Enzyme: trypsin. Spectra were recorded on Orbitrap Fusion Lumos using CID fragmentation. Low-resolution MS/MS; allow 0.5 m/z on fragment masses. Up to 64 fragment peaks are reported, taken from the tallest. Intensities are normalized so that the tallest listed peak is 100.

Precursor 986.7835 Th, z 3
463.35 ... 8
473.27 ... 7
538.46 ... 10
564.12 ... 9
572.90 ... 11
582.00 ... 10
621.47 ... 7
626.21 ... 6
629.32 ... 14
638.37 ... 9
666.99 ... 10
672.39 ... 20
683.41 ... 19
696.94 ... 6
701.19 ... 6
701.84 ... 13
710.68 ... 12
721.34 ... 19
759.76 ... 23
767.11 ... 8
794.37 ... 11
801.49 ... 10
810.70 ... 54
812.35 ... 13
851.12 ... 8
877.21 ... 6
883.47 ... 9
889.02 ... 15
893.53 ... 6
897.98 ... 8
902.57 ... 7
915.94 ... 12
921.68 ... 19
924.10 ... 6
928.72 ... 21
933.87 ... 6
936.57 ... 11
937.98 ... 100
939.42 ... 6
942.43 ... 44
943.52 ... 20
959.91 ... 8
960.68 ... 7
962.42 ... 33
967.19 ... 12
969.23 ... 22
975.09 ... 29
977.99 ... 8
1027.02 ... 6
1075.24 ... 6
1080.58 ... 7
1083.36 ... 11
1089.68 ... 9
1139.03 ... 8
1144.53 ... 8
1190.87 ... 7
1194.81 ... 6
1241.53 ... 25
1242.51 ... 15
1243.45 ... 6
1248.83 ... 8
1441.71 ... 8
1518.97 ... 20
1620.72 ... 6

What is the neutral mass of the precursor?
2957.329 Da, i.e. (m/z − 1.00728) × 3.

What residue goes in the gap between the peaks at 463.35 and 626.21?
The two peaks differ by 162.86; this matches tyrosine (Y), residue mass 163.06.

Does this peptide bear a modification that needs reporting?
Yes, namely a TMT 6/10/11-plex tag on the N-terminus, phosphorylation on S14 and a TMT 6/10/11-plex tag on K23.

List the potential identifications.
[TMT6plex]-SYIGSNHSSLGSMS[Phospho]PSNMEGYSK[TMT6plex]
Probability correct: 90%
Next best: [TMT6plex]-SYIGSNHSSLGS[Phospho]MSPSNMEGYSK[TMT6plex] (confidence 10%)
Positional isomers that this scan does not fully resolve.

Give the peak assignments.
y2+: 463.35
y3+: 626.21
y4+: 683.41
y5+: 812.35
y9+: 1241.53
y9++: 621.47
y15++: 942.43
b8++: 538.46
b9++: 582.00
b10++: 638.37
b11++: 666.99
b12++: 710.68
b21++: 1248.83
y11-H3PO4+: 1441.71
y11-H3PO4++: 721.34
y15-H3PO4++: 893.53
b14-H3PO4++: 810.70
b16-H3PO4++: 902.57
b17-H3PO4++: 959.91
b19-H3PO4++: 1089.68
y8++ or b9-H2O++: 572.90
y9+ 13C: 1242.51

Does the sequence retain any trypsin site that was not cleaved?
No missed cleavages.

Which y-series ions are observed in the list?
y2, y3, y4, y5, y9 and y15.